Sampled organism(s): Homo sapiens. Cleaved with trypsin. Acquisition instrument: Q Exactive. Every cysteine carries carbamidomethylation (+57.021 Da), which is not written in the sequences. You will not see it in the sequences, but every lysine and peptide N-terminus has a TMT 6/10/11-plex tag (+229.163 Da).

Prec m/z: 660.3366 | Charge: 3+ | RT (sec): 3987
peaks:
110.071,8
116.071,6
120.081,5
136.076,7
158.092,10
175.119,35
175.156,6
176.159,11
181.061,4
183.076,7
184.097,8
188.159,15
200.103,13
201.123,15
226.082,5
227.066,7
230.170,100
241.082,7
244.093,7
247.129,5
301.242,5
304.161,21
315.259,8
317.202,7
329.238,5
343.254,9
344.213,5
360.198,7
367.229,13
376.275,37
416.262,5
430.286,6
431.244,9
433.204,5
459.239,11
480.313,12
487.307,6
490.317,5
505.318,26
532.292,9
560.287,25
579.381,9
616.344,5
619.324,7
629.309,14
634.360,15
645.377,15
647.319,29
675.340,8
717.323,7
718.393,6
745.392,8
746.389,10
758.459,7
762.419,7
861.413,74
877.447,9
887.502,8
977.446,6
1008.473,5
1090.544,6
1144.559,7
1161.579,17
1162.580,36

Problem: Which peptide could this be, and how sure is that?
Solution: {"SNESVDIQDQEEK": "99%"}

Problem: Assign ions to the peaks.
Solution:
376.275: y1
505.318: y2
634.360: y3
762.419: y4
877.447: y5
317.202: b1
431.244: b2
560.287: b3
647.319: b4
746.389: b5
861.413: b6
487.307: y2-H2O
616.344: y3-H2O
745.392: y4-NH3
629.309: b4-H2O
532.292: a3
619.324: a4
718.393: a5
230.170: whole tag

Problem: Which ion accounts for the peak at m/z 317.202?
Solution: The m/z 317.202 peak is b1, meaning the first residue (S), charge 1+.

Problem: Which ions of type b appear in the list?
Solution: b1, b2, b3, b4, b5 and b6.

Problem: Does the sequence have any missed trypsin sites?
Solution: It has none.